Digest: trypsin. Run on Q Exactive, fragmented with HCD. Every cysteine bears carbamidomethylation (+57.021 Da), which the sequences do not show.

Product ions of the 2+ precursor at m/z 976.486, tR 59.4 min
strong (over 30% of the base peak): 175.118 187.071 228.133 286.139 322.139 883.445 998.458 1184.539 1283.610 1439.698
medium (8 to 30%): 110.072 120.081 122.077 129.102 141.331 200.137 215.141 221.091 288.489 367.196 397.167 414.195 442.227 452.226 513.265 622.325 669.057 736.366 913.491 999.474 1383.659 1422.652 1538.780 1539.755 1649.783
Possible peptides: {"GEVQVGVVWDFNGLNYR": 0.99}
PTMs: none | Elemental formula: C89H130N24O26 | Calculated mass: 1950.9588 Da | Explained intensity: 75% | Bond coverage: 12 of 16 | Residues whose order the peaks leave open: G1-E2, G6-V7, G13-L14, N15-Y16
What each peak is: y1 (175.118); y3 (452.226); y5 (622.325); y6 (736.366); y7 (883.445); y8 (998.458); y9 (1184.539); y10 (1283.610); y12 (1439.698); y13 (1538.780); b2 (187.071); b3 (286.139); b4 (414.195); b5 (513.265); y12-17 (1422.652); y14-17 (1649.783); b4-17 (397.167); int VQ-28 (200.137); int VQ (228.133); Imm-F (120.081)